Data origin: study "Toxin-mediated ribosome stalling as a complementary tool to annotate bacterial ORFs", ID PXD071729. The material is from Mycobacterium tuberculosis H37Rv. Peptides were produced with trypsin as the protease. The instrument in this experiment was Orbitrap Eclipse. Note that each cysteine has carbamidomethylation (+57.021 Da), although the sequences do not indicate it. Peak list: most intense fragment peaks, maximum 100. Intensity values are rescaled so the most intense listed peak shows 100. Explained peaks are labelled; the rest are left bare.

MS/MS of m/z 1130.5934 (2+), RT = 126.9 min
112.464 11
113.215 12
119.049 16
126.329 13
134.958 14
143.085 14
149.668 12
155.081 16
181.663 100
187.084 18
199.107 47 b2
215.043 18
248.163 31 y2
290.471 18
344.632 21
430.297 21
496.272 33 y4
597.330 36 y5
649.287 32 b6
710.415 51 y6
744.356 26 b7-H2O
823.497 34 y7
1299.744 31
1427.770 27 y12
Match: TPTFSDLAEAQYLLLTTFTK
Reliability: 90%
Modifications: none
Precursor error: +2.1 ppm
Matched intensity: 49%
Taxon: Mycobacterium tuberculosis
Neutral mass: 2259.172 Da
Stretches of unproven order: T1-P2, T3-D6, L7-A8, E9-L13, T17-F18, T19-K20